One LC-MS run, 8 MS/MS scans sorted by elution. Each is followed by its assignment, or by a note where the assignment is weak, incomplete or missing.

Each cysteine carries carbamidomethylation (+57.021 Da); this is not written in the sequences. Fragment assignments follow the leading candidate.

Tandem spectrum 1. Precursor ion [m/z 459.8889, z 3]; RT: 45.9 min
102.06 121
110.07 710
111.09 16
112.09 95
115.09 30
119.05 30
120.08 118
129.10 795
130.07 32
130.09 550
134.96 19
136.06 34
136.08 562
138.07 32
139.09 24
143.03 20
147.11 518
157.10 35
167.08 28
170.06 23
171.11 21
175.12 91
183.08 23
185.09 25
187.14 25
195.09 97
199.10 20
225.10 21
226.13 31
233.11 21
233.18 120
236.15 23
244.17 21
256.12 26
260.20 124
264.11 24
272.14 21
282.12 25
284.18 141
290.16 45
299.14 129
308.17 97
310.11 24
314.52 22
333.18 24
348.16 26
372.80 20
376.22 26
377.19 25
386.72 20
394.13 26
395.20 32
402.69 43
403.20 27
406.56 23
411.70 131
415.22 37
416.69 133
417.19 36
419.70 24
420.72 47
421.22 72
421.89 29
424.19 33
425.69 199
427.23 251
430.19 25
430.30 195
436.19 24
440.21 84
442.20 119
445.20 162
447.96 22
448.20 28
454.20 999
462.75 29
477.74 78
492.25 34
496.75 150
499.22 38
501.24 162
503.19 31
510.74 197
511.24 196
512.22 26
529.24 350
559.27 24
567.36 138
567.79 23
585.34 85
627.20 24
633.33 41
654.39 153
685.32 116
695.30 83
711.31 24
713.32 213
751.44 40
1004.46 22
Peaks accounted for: 147.11 = y1 +K, 260.20 = y2 +L, 187.14 = y3^2 +L, 430.30 = y4 +G, 567.36 = y5 +H, 284.18 = y5^2, 654.39 = y6 +S, 751.44 = y7 +P, 376.22 = y7^2, 503.19 = b9^2, 129.10 = y1-H2O, 130.09 = y1-NH3, 226.13 = b2-H3PO4, 442.20 = b4-H3PO4, 529.24 = b5-H3PO4, 713.32 = b7-H3PO4, 425.69 = b8-H3PO4^2, 454.20 = b9-H3PO4^2, 510.74 = b10-H3PO4^2, 427.23 = precursor-H3PO4^3, 157.10 = int. SP-CO, 167.08 = int. SP-H2O, 171.11 = int. GL, 185.09 = int. SP, 195.09 = int. HG, 225.10 = int. SH, 264.11 = int. SHG-H2O, 282.12 = int. SHG, 308.17 = int. HGL, 395.20 = int. SHGL, 492.25 = int. PSHGL, 102.06 = imm. E, 110.07 = imm. H, 112.09 = imm. R-NH3
Peptide: S(+79.97)RESSPSHGLLK (prob. 0.55); else SRESS(+79.97)PSHGLLK (prob. 0.25); else SRES(+79.97)SPSHGLLK (prob. 0.20)
Same sequence; the site is what is uncertain.
Source protein: Deubiquitinating protein VCPIP1 (VCPIP1, Q96JH7); Position in protein: 994-1005; Organism: Homo sapiens; Measured neutral mass: 1376.645 Da

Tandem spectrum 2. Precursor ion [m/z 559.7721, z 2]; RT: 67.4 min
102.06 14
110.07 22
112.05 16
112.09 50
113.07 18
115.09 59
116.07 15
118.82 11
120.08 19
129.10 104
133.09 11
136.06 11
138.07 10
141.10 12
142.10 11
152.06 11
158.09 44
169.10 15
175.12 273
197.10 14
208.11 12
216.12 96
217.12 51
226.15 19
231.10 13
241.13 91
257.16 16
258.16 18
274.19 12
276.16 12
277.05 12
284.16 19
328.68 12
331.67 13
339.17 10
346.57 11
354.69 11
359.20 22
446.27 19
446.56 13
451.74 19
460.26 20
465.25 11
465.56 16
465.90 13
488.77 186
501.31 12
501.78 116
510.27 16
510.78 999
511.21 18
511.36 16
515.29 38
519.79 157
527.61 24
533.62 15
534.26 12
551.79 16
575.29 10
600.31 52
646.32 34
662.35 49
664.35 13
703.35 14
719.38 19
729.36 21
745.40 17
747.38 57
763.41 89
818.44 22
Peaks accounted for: 175.12 = y1 +R, 274.19 = y2 +V, 446.27 = y4 +AT, 258.16 = b2 +TR, 359.20 = b3 +T, 158.09 = y1-NH3, 257.16 = y2-NH3, 515.29 = y5-H3PO4, 763.41 = y7-H3PO4, 460.26 = y8-H3PO4^2, 241.13 = b2-NH3, 575.29 = b5-H3PO4, 646.32 = b6-H3PO4, 747.38 = b7-H3PO4, 510.78 = precursor-H3PO4^2, 112.09 = imm. R-NH3, 120.08 = imm. F
Peptide: TRTFS(+79.97)ATVR (prob. 0.95)
Error: +1.4 ppm; Source protein: Calcium-regulated heat-stable protein 1 (CARHSP1, Q9Y2V2); Position in protein: 48-56; Organism: Homo sapiens; Measured neutral mass: 1117.530 Da

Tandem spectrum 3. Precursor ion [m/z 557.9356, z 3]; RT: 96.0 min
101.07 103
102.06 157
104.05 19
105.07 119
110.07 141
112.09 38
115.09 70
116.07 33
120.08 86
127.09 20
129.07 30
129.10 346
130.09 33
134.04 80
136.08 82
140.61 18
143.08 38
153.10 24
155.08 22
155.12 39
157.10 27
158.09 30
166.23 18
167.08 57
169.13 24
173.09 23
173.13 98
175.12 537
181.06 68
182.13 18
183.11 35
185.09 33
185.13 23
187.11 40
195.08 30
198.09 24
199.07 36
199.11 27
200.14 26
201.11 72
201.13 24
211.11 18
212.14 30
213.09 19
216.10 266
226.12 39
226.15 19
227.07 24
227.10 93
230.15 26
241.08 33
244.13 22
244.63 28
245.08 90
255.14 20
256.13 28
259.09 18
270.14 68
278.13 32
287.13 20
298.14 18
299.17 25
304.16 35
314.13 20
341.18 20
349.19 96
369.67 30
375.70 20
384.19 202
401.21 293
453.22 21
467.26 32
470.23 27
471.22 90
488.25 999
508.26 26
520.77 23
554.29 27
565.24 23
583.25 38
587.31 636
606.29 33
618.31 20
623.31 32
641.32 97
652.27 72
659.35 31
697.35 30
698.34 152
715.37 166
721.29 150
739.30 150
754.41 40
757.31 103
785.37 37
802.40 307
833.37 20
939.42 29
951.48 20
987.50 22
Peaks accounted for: 175.12 = y1 +R, 304.16 = y2 +E, 401.21 = y3 +P, 201.11 = y3^2, 488.25 = y4 +S, 244.63 = y4^2, 587.31 = y5 +V, 715.37 = y6 +Q, 802.40 = y7 +S, 230.15 = b2 +KT, 583.25 = b5 +S(+79.97)SV, 757.31 = b7 +SS, 158.09 = y1-NH3, 287.13 = y2-NH3, 384.19 = y3-NH3, 470.23 = y4-H2O, 471.22 = y4-NH3, 698.34 = y6-NH3, 349.19 = y6-H2O^2, 785.37 = y7-NH3, 212.14 = b2-H2O, 299.17 = b3-H3PO4, 565.24 = b5-H2O, 652.27 = b6-H2O, 739.30 = b7-H2O, 939.42 = b9-H2O, 157.10 = int. SP-CO, 167.08 = int. SP-H2O, 185.09 = int. SP, 187.11 = int. SV, 198.09 = int. SQ-H2O, 199.11 = int. PE-CO, 216.10 = int. SQ, 227.10 = int. PE, 314.13 = int. SPE, 101.07 = imm. Q, 102.06 = imm. E, 112.09 = imm. R-NH3
Peptide: KTS(+79.97)SVSSISQVSPER (prob. 0.65); else KTSS(+79.97)VSSISQVSPER (prob. 0.25)
Same sequence; the site is what is uncertain.
Source protein: Phosphatidylinositol 4-kinase alpha (PI4KA, P42356); Position in protein: 254-268; Organism: Homo sapiens; Measured neutral mass: 1670.785 Da

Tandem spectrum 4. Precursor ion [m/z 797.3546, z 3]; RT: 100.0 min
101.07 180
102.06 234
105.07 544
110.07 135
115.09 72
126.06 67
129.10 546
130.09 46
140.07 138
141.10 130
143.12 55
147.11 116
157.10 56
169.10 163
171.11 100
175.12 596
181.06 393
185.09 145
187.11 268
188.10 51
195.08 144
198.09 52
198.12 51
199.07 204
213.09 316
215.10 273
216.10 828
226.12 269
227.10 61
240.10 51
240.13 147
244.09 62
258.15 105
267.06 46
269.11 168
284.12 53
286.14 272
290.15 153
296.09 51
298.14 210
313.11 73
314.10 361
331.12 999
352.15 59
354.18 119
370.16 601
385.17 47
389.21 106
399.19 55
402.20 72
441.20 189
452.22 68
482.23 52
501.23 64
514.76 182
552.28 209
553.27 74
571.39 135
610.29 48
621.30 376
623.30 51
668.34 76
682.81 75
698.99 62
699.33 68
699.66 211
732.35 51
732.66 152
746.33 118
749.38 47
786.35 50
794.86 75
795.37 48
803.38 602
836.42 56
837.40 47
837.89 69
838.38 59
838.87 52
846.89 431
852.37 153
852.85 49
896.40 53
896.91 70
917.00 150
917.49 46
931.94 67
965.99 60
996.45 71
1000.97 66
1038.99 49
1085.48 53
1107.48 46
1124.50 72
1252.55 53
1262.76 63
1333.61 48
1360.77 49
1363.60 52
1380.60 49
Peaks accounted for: 175.12 = y1 +R, 290.15 = y2 +D, 389.21 = y3 +V, 552.28 = y4 +Y, 852.37 = y13^2, 216.10 = b2 +SQ, 331.12 = b3 +D, 501.23 = b5 +VA, 621.30 = y5-H3PO4, 749.38 = y6-H3PO4, 836.42 = y7-H3PO4, 996.45 = y8-H3PO4, 803.38 = y13-H3PO4^2, 846.89 = y14-H3PO4^2, 931.94 = y16-H3PO4^2, 1038.99 = y18-H3PO4^2, 198.09 = b2-H2O, 199.07 = b2-NH3, 313.11 = b3-H2O, 314.10 = b3-NH3, 188.10 = a2, 240.13 = int. AVS-H2O, 258.15 = int. AVS, 286.14 = int. DVA, 354.18 = int. PQQ, 482.23 = int. PQQQ, 101.07 = imm. Q
Peptide: SQDVAVSPQQQQCSKS(+79.97)YVDR (prob. 0.98)
Error: +2.1 ppm; Source protein: Enhancer of mRNA-decapping protein 3 (EDC3, Q96F86); Position in protein: 125-144; Organism: Homo sapiens; Measured neutral mass: 2389.042 Da

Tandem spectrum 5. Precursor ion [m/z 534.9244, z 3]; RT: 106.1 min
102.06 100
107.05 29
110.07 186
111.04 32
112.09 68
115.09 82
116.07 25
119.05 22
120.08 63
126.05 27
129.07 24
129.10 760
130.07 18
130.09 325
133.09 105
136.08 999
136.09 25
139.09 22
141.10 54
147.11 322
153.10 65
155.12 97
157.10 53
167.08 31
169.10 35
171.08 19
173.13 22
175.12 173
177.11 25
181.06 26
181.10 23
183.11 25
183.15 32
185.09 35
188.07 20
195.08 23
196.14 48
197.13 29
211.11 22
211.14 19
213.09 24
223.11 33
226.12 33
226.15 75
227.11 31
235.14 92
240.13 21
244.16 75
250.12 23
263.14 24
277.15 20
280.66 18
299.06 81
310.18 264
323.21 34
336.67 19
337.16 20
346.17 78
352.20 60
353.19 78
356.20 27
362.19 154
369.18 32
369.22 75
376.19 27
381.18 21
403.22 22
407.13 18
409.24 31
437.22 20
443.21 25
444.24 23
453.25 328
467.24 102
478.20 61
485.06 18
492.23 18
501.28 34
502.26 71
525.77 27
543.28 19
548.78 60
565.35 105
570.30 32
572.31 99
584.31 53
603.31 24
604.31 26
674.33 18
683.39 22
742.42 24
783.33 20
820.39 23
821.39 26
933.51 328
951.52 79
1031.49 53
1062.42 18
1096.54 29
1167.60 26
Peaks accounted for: 147.11 = y1 +K, 310.18 = y2 +Y, 409.24 = y3 +V, 572.31 = y4 +Y, 501.28 = b4, 376.19 = b6^2 +SY, 129.10 = y1-H2O, 130.09 = y1-NH3, 227.11 = b2-NH3, 570.30 = b5-H2O, 467.24 = b8-H3PO4^2, 1096.54 = b9-H3PO4, 548.78 = b9-H3PO4^2, 502.26 = precursor-H3PO4^3, 102.06 = imm. E, 112.09 = imm. R-NH3, 136.08 = imm. Y
Peptide: SRKESYS(+79.97)IYVYK (prob. 0.75); else SRKES(+79.97)YSIYVYK (prob. 0.20)
Same sequence; the site is what is uncertain.
Measured neutral mass: 1601.751 Da

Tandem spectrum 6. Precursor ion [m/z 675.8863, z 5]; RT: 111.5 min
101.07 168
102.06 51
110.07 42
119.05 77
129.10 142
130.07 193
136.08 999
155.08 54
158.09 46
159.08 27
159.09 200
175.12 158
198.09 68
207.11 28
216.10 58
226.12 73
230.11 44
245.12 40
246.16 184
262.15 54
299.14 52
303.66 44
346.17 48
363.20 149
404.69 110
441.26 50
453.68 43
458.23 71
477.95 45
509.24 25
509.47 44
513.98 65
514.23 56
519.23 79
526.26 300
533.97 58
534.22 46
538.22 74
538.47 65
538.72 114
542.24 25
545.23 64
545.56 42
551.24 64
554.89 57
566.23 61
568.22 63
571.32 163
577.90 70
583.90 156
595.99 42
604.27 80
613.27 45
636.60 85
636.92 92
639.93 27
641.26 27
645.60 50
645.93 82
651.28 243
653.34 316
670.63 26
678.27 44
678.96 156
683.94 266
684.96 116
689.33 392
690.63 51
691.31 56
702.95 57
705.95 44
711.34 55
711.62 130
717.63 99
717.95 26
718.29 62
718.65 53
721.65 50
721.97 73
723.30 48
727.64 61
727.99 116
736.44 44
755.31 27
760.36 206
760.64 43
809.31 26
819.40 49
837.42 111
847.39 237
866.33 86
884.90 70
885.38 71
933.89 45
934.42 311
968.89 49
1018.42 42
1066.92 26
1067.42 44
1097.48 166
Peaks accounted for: 175.12 = y1 +R, 262.15 = y2 +S, 363.20 = y3 +T, 526.26 = y4 +Y, 689.33 = y5 +Y, 760.36 = y6 +A, 847.39 = y7 +S, 934.42 = y8 +S, 1097.48 = y9 +Y, 453.68 = b7^2, 568.22 = b9^2 +ND, 554.89 = b13^3, 583.90 = b14^3 +S, 683.94 = b16^3 +WN, 717.63 = b17^3 +T, 158.09 = y1-NH3, 245.12 = y2-NH3, 346.17 = y3-NH3, 509.24 = y4-NH3, 604.27 = y10-H2O^2, 303.66 = b5-H3PO4^2, 404.69 = b7-H3PO4^2, 519.23 = b9-H3PO4^2, 866.33 = b14-H2O^2, 1066.92 = b17-H2O^2, 1067.42 = b17-NH3^2, 159.08 = int. SA, 198.09 = int. NT-H2O, 216.10 = int. NT, 230.11 = int. TQ, 101.07 = imm. Q, 110.07 = imm. H, 136.08 = imm. Y, 159.09 = imm. W
Peptide: RS(+79.97)RSHSDNDRPNCSWNTQYSSAYYTSR (prob. 0.45); else RSRS(+79.97)HSDNDRPNCSWNTQYSSAYYTSR (prob. 0.45)
Same sequence; the site is what is uncertain.
Source protein: Isoform 3 of Serine/arginine-rich splicing factor 10 (SRSF10, O75494-3); Position in protein: 155-181; Organism: Homo sapiens; Measured neutral mass: 3374.395 Da

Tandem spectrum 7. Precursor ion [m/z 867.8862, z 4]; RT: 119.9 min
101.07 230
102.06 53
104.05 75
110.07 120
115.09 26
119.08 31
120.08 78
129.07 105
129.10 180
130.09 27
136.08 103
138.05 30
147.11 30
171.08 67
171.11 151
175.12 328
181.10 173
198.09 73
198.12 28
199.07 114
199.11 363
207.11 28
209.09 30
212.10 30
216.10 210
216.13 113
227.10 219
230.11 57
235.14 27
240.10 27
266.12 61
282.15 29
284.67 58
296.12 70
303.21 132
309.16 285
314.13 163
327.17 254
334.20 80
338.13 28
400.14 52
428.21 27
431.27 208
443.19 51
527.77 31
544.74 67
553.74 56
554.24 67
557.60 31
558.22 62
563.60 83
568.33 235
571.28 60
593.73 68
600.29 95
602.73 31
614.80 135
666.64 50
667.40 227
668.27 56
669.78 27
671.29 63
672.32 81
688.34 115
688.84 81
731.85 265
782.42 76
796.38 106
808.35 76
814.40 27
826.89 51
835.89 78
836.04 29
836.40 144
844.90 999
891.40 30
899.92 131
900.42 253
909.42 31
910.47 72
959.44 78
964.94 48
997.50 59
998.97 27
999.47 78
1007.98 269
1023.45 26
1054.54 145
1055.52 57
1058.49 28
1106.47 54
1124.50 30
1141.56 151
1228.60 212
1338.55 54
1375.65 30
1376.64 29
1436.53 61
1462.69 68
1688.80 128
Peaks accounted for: 175.12 = y1 +R, 303.21 = y2 +K, 431.27 = y3 +Q, 568.33 = y4 +H, 284.67 = y4^2, 667.40 = y5 +V, 334.20 = y5^2, 782.42 = y6 +D, 910.47 = y7 +Q, 997.50 = y8 +S, 1054.54 = y9 +G, 527.77 = y9^2, 1141.56 = y10 +S, 571.28 = y10^2, 1228.60 = y11 +S, 614.80 = y11^2, 1375.65 = y12 +F, 688.34 = y12^2, 1462.69 = y13 +S, 731.85 = y13^2, 796.38 = y14^2 +E, 1688.80 = y15 +P, 844.90 = y15^2, 563.60 = y15^3, 959.44 = y17^2 +TQ, 1007.98 = y18^2 +P, 672.32 = y18^3, 1058.49 = y19^2 +T, 216.10 = b2 +TN, 835.89 = y15-H2O^2, 836.40 = y15-NH3^2, 899.92 = y16-H2O^2, 900.42 = y16-NH3^2, 998.97 = y18-H2O^2, 999.47 = y18-NH3^2, 198.09 = b2-H2O, 199.07 = b2-NH3, 400.14 = b4-H2O, 558.22 = b6-H3PO4, 671.29 = b7-H3PO4, 808.35 = b8-H3PO4, 1023.45 = b10-H3PO4, 1124.50 = b11-H3PO4, 602.73 = b11-H2O^2, 1436.53 = b13-H2O, 171.11 = int. TP-CO, 181.10 = int. TP-H2O, 199.11 = int. TP, 209.09 = int. PE-H2O, 212.10 = int. TQ-H2O, 227.10 = int. PE, 230.11 = int. TQ, 266.12 = int. HQ, 296.12 = int. PES-H2O, 309.16 = int. PTQ-H2O, 314.13 = int. PES, 327.17 = int. PTQ, 428.21 = int. TPTQ, 101.07 = imm. Q, 102.06 = imm. E, 104.05 = imm. M, 110.07 = imm. H, 120.08 = imm. F
Peptide: TNSDS(+79.97)ALHQSTMTPTQPESFSSGSQDVHQKR (prob. 0.40); else TNS(+79.97)DSALHQSTMTPTQPESFSSGSQDVHQKR (prob. 0.35); else TNSDSALHQS(+79.97)TMTPTQPESFSSGSQDVHQKR (prob. 0.10); else TNSDSALHQSTMT(+79.97)PTQPESFSSGSQDVHQKR (prob. 0.05)
Same sequence; the site is what is uncertain.
Source protein: CREB-regulated transcription coactivator 1 (CRTC1, Q6UUV9); Position in protein: 149-179; Organism: Homo sapiens; Measured neutral mass: 3467.516 Da

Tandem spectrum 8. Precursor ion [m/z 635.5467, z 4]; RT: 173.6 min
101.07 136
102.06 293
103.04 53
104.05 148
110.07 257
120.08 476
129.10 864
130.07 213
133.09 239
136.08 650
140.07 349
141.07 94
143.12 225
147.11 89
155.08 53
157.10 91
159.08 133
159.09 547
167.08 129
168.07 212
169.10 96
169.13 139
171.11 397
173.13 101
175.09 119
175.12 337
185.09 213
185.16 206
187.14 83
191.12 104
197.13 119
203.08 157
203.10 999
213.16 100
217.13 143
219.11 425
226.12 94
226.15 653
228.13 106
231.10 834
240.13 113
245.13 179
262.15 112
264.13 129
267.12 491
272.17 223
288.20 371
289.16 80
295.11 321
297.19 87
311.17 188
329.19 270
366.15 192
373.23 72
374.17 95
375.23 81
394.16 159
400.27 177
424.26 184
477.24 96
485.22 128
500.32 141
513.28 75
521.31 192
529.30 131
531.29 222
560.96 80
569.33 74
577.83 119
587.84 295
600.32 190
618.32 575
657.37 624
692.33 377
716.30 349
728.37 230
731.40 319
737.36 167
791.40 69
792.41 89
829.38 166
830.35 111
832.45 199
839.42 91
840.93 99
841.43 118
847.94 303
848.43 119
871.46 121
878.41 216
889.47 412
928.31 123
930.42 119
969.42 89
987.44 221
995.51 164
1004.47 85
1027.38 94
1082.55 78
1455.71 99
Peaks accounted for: 175.12 = y1 +R, 272.17 = y2 +P, 400.27 = y3 +K, 529.30 = y4 +E, 657.37 = y6 +GA, 329.19 = y6^2, 231.10 = b2 +TE, 394.16 = b3 +Y, 737.36 = y14-H3PO4^2, 203.10 = a2, 366.15 = int. YMA, 374.17 = int. PFE, 102.06 = imm. E, 104.05 = imm. M, 120.08 = imm. F, 136.08 = imm. Y
Peptide: TEYMAFPKPFES(+79.97)SSSIGAEKPR (prob. 0.35); else TEYMAFPKPFESS(+79.97)SSIGAEKPR (prob. 0.25); else TEYMAFPKPFESSS(+79.97)SIGAEKPR (prob. 0.20); else TEYMAFPKPFESSSS(+79.97)IGAEKPR (prob. 0.10)
Same sequence; the site is what is uncertain.
Source protein: Pericentriolar material 1 protein (PCM1, Q15154); Position in protein: 1174-1195; Organism: Homo sapiens; Measured neutral mass: 2538.158 Da

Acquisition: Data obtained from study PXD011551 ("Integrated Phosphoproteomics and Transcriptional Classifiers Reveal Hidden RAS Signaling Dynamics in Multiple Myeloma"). Organism of origin: Homo sapiens. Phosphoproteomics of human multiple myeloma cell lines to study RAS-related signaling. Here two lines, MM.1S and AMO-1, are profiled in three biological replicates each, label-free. The sample was digested using trypsin. Instrument and fragmentation method: Q Exactive Plus, HCD.